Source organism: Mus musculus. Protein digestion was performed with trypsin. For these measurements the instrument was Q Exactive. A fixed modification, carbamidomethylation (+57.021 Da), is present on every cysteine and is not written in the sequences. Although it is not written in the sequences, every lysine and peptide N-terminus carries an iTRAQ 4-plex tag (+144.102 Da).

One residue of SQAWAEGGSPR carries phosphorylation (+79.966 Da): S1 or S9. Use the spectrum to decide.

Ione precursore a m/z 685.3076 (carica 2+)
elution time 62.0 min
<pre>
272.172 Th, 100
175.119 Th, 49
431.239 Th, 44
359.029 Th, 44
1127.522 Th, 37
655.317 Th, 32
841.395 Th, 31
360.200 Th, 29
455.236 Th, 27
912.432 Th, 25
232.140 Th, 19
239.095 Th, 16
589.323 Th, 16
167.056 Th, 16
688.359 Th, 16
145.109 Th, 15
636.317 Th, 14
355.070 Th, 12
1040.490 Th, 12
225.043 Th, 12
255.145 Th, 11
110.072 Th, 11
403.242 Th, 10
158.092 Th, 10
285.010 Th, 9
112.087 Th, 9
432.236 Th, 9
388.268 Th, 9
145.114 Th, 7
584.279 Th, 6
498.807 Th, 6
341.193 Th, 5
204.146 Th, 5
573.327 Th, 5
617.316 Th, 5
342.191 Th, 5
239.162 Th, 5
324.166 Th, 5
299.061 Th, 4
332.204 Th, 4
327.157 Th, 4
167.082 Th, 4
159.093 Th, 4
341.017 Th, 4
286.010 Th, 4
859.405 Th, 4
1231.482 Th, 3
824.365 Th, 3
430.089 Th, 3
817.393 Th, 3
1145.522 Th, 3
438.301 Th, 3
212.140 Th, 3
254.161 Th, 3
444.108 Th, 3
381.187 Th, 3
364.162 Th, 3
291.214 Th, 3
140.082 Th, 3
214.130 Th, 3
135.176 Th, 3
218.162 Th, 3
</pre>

The site turns out to be S9: SQAWAEGGS[Phospho]PR. b1+ at 232.140, b2+ at 360.200 and b3+ at 431.239: consistent with S9, not with S1.

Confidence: 99%
Peak assignments:
* 272.172 = y2+
* 175.119 = y1+
* 431.239 = b3+
* 655.317 = y7-H3PO4+
* 841.395 = y8-H3PO4+
* 360.200 = b2+
* 455.236 = y5-H3PO4+
* 912.432 = y9-H3PO4+
* 232.140 = b1+
* 589.323 = a4+
* 688.359 = b5+
* 145.109 = cleaved tag
* 636.317 = prec-H3PO4++
* 1040.490 = y10-H3PO4+
* 255.145 = y2-NH3+
* 403.242 = a3+
* 158.092 = y1-NH3+
* 112.087 = immonium R-NH3
* 584.279 = y6-H3PO4+
* 341.193 = y3-H3PO4+
* 204.146 = a1+
* 617.316 = b4+
* 342.191 = b2-H2O+
* 332.204 = a2+
* 159.093 = immonium W
* 817.393 = b6+
* 254.161 = y2-H2O+